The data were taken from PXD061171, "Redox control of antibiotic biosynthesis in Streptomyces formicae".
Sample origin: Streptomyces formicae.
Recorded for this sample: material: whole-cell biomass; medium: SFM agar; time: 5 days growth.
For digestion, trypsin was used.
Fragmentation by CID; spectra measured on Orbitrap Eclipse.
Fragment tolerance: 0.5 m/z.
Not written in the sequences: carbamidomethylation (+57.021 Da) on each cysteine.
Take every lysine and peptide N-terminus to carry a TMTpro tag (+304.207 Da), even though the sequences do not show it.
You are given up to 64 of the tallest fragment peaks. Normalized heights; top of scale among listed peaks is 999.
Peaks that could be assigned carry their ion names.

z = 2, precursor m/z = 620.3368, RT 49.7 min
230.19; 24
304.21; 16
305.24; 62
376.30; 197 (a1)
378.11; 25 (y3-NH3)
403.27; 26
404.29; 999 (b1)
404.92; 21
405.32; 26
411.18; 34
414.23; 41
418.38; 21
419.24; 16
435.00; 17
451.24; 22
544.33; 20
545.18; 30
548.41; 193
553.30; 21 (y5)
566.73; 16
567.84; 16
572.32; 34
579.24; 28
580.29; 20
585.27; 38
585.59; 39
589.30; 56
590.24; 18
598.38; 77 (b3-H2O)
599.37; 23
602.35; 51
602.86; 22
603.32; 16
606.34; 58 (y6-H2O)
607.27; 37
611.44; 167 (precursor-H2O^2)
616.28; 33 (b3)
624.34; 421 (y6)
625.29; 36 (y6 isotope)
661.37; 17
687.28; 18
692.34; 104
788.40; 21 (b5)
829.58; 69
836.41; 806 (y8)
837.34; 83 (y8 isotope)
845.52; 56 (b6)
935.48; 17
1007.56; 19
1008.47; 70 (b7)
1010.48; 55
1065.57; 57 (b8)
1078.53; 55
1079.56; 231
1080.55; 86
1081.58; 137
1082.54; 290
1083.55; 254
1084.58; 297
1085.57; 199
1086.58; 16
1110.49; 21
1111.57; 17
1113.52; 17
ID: VPDATGYGR
P(correct): 0.99
Explained intensity: 52%; Cleavages seen: 7 of 8; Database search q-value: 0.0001; Source protein: Bifunctional protein GlmU (glmU, A0A291Q9N7); Residues: 121-129; Organism: Streptomyces formicae; Precursor neutral mass: 1238.659 Da